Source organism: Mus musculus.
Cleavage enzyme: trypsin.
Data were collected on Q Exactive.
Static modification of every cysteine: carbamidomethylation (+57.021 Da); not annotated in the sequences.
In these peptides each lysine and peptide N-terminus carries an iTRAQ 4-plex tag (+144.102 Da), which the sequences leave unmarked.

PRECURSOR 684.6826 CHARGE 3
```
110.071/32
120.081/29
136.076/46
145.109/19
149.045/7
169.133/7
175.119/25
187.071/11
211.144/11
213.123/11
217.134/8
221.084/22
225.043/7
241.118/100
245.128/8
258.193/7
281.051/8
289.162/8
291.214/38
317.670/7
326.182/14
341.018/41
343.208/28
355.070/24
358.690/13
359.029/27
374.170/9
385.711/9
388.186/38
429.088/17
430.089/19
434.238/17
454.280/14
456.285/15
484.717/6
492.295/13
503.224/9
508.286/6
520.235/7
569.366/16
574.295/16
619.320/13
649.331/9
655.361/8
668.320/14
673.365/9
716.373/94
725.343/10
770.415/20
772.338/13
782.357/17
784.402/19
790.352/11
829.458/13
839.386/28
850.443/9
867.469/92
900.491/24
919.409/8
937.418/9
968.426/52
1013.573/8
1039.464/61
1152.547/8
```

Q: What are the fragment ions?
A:
- y(1) +R, 175.119
- y(3) +PA, 343.208
- y(5) +FE, 619.320
- y(6) +P, 716.373
- y(6)++, 358.690
- y(7) +I, 829.458
- y(8) +A, 900.491
- y(9) +L, 1013.573
- b(1) +L, 258.193
- b(3) +SY, 508.286
- b(4) +C, 668.320
- b(5) +G, 725.343
- b(6) +G, 782.357
- b(7) +G, 839.386
- b(8) +E, 968.426
- b(9) +A, 1039.464
- b(10) +L, 1152.547
- y(3)-NH3, 326.182
- int PFE, 374.170
- imm F, 120.081
- imm Y, 136.076
- whole tag, 145.109

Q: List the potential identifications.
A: LSYCGGGEALAIPFEPAR
ID confidence: 99%
Not ruled out: none in contention

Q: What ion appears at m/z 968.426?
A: Assignment for m/z 968.426: b(8), i.e. the first 8 residues (LSYCGGGE), charge 1+.